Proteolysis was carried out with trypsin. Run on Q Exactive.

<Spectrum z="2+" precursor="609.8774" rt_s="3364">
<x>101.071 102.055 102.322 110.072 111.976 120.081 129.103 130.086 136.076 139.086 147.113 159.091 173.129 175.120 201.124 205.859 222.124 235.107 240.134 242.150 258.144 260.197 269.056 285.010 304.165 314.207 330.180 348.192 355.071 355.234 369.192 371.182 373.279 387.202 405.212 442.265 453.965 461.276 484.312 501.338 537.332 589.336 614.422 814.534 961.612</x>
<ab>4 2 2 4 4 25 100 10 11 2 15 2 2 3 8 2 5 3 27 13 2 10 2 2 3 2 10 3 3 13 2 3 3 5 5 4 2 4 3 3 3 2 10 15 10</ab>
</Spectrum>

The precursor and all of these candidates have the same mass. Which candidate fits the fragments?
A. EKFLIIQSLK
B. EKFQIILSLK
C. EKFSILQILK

Candidate C: EKFSILQILK.

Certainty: 99%
Assigned peaks: [(147.113, "y1"), (260.197, "y2"), (373.279, "y3"), (501.338, "y4"), (614.422, "y5"), (814.534, "y7"), (961.612, "y8"), (258.144, "b2"), (405.212, "b3"), (129.103, "y1-H2O"), (130.086, "y1-NH3"), (484.312, "y4-NH3"), (240.134, "b2-H2O"), (387.202, "b3-H2O"), (102.055, "a1"), (314.207, "int SIL"), (330.180, "int FSI-H2O"), (348.192, "int FSI"), (355.234, "int ILQ"), (442.265, "int SILQ"), (461.276, "int FSIL"), (101.071, "Imm-Q"), (120.081, "Imm-F")]